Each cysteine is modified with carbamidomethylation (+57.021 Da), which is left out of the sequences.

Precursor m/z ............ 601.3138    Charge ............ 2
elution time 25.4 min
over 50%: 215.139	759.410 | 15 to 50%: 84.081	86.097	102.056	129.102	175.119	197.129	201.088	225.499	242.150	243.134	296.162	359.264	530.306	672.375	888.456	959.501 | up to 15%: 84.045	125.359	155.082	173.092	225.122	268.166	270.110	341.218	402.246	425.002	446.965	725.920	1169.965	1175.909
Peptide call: ELAESAAQQVR, confident, 99%
PTMs: none; Formula: C49H84N16O19; Calculated monoisotopic mass: 1200.6099 Da; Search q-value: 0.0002; Organism: Streptomyces peucetius; Order not fixed by the main ion series: E1-L2, Q9-V10
Annotation:
m/z 759.410: y(7)
m/z 215.139: a(2)
m/z 959.501: y(9)
m/z 888.456: y(8)
m/z 672.375: y(6)
m/z 201.088: int. AE
m/z 175.119: y(1)
m/z 530.306: y(4)
m/z 243.134: b(2)
m/z 86.097: imm. L/I
m/z 296.162: b(3)-H2O
m/z 102.056: a(1)
m/z 402.246: y(3)
m/z 84.045: imm. E-H2O
m/z 225.122: b(2)-H2O
m/z 173.092: int. AE-CO

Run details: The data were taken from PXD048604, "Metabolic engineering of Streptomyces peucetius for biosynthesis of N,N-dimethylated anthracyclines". The sample is from Streptomyces peucetius subsp. caesius. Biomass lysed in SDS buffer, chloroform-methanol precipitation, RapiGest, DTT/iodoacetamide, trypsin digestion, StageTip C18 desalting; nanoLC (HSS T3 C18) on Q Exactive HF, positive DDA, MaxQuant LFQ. Digestion of the proteins employed trypsin. Instrument: Q Exactive HF, HCD.